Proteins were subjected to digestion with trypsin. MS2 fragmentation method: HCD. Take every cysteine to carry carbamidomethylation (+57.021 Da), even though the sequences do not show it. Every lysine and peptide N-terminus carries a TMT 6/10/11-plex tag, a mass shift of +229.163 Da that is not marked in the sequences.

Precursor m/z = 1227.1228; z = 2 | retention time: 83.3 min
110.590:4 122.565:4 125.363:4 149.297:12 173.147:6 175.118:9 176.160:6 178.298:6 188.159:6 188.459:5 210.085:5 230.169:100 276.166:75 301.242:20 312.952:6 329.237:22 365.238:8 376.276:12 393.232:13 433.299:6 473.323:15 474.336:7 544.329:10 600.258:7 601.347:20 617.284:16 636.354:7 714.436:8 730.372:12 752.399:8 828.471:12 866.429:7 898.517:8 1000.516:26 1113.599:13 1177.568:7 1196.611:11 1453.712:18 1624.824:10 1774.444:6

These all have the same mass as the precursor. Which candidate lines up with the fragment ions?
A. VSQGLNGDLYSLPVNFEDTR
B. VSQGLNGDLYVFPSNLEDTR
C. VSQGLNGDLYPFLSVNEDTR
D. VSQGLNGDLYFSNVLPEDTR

Answer: D
Number of matched b and y ions: 11 for A, 11 for B, 11 for C and 14 for D.

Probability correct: 0.90
Ion assignments: 175.118 = y1; 276.166 = y2; 617.284 = y5; 730.372 = y6; 1177.568 = y10; 1453.712 = y12; 329.237 = b1; 544.329 = b3; 601.347 = b4; 714.436 = b5; 828.471 = b6; 1000.516 = b8; 1113.599 = b9; 1624.824 = b13; 600.258 = y5-NH3; 301.242 = a1; 230.169 = whole tag